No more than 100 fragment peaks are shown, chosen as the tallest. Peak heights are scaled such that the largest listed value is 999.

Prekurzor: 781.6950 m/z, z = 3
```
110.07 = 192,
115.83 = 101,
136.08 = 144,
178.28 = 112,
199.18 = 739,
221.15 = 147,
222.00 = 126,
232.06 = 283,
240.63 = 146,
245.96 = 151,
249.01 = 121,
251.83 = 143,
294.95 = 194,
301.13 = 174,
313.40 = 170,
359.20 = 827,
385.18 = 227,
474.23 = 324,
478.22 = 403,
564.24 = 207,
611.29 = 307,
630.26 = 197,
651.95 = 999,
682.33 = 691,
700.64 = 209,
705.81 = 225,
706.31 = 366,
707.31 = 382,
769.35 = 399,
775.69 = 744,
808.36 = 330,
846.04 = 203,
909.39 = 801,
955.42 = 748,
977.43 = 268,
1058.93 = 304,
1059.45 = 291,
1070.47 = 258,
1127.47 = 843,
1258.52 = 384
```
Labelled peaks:
y3 +SPR 359.20
y4 +D 474.23
y5 +H 611.29
y6 +A 682.33
y7 +S 769.35
y7++ 385.18
y9 +GE 955.42
y9++ 478.22
y11 +GD 1127.47
y11++ 564.24
y12 +M 1258.52
y18++ 977.43
y18+++ 651.95
y19+++ +Y 706.31
a2 199.18
p-H2O+++ 775.69
int(YH) 301.13
imm(H) 110.07
imm(Y) 136.08
Matches:
#1 LLYHSDKEVMGDGESAHDSPR, probability 0.99
Modified residues: none
Calculated monoisotopic mass: 2342.0597 Da
Species: Homo sapiens
Observed mass: 2342.063 Da
Order not shown by the fragments: H4-V9, G11-D12, G13-E14, S19-R21

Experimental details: Taxonomy: Homo sapiens. The proteins had been digested by trypsin. Frag. method: HCD.